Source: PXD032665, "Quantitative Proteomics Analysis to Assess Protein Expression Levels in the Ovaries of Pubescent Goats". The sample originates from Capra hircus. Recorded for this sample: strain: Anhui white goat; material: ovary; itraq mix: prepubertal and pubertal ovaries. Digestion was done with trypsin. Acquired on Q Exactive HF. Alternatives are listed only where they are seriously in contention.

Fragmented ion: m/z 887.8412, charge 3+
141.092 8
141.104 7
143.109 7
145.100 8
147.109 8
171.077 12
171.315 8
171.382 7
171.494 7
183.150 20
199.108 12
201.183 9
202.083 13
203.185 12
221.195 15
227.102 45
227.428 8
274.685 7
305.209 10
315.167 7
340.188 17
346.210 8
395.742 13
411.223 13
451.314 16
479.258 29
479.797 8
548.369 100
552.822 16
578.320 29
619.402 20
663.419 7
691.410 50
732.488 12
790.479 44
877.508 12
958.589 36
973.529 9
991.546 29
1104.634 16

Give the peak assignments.
451.314	y1
548.369	y2
274.685	y2(2+)
619.402	y3
732.488	y4
958.589	y6
479.797	y6(2+)
479.258	b1
578.320	b2
691.410	b3
790.479	b4
877.508	b5
991.546	b6
1104.634	b7
973.529	b6-H2O
663.419	a3
199.108	internal-PE-CO
202.083	internal-SN
227.102	internal-PE
315.167	internal-SNL
340.188	internal-IPE
411.223	internal-PEIA
305.209	cleaved tag

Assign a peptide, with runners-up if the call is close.
(+304.21)-C(+71.04)VLVSNLNSTSPIPEIAPK(+304.21)
Confidence: 90%
Not ruled out: nothing close

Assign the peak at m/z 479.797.
The ion y6(2+) accounts for m/z 479.797: the last 6 residues (PEIAPK), charge 2+.

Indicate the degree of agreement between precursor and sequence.
The calculated m/z equals 887.8417; accordingly, the error equals -0.6 ppm.